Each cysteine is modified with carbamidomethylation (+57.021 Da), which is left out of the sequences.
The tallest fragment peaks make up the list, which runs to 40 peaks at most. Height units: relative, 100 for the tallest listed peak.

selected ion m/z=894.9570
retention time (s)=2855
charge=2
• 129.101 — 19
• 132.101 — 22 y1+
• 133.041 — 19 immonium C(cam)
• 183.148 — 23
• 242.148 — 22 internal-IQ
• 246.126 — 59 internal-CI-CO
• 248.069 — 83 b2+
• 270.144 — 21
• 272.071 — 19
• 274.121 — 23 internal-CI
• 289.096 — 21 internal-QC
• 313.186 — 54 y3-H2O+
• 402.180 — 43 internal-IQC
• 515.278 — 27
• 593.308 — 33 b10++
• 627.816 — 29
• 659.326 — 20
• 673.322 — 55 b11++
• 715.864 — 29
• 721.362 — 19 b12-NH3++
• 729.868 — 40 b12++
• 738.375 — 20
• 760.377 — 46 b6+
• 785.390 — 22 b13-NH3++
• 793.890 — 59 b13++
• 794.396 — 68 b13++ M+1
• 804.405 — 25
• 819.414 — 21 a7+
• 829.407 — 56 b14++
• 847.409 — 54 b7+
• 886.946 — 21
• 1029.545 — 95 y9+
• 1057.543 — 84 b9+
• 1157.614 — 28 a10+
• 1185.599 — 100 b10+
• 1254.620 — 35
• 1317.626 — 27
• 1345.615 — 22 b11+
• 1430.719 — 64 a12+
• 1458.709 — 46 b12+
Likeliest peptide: SCIKRDSPIQCIQAI (0.99)
Formula: C74H129N23O24S2
Calculated mass: 1787.9022 Da
Share of listed intensity explained: 80%
Cleavages seen: 9 of 14
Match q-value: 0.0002
Protein: Lactotransferrin (LTF, P02788)
Taxon: Homo sapiens
Order not fixed by the main ion series: S1-C2, I3-D6, P8-I9

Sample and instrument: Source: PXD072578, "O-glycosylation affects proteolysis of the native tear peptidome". This one is from Homo sapiens. Recorded for this sample: material: tear fluid; extract: endogenous peptides (10 kDa filtrate). No protease was used to prepare these peptides. Measured on Orbitrap Eclipse (HCD).